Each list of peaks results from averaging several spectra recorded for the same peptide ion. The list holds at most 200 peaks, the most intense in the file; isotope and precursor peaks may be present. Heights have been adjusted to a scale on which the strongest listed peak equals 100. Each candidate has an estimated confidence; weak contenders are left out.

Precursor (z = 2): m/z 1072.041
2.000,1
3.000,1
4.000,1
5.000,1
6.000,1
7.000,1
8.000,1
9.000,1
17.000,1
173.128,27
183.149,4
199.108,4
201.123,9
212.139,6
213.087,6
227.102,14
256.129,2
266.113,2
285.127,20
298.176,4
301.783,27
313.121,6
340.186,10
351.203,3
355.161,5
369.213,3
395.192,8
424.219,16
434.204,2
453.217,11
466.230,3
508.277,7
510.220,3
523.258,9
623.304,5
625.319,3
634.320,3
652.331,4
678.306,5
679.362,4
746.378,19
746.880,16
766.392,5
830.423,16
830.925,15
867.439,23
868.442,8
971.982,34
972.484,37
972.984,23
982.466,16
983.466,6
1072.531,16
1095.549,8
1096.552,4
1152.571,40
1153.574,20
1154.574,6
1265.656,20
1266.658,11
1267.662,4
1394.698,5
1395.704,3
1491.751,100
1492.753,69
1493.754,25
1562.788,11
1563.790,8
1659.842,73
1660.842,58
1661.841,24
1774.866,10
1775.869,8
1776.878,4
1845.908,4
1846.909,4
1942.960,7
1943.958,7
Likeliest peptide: SIPADPAPELGLDTSRPIMY, almost certain, 99%
Modified residues: none
Matched intensity: 88%
Protein: Glycerol-3-phosphate acyltransferase (plsB, P0A7A7)
Protein positions: 24-43
Organism: Escherichia coli
Stretches of unproven order: S1-I2, P17-I18, M19-Y20
Peaks accounted for: 173.128 a2 | 199.108 internal PE-CO | 201.123 b2 | 213.087 internal DP | 227.102 internal PE | 298.176 b3 | 313.121 y2 | 340.186 internal PEL | 351.203 b4-H2O | 355.161 internal ADPA | 369.213 b4 | 395.192 internal PAPE | 466.230 b5-H2O | 508.277 internal PAPEL | 523.258 y4 | 625.319 internal PELGLD | 634.320 b7-H2O | 652.331 b7 | 679.362 y5 | 746.378 y13++ | 746.880 y13++ isotope | 766.392 y6 | 830.423 y15++ | 830.925 y15++ isotope | 867.439 y7 | 868.442 y7 isotope | 971.982 y18++ | 972.484 y18++ isotope | 972.984 y18++ 2nd isotope | 982.466 y8 | 983.466 y8 isotope | 1095.549 y9 | 1096.552 y9 isotope | 1152.571 y10 | 1153.574 y10 isotope | 1154.574 y10 2nd isotope | 1265.656 y11 | 1266.658 y11 isotope | 1267.662 y11 2nd isotope | 1394.698 y12 | 1395.704 y12 isotope | 1491.751 y13 | 1492.753 y13 isotope | 1493.754 y13 2nd isotope | 1562.788 y14 | 1563.790 y14 isotope | 1659.842 y15 | 1660.842 y15 isotope | 1661.841 y15 2nd isotope | 1774.866 y16 | 1775.869 y16 isotope | 1776.878 y16 2nd isotope | 1845.908 y17 | 1846.909 y17 isotope | 1942.960 y18 | 1943.958 y18 isotope

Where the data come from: The sample analysed here came from Escherichia coli. These are HCD spectra.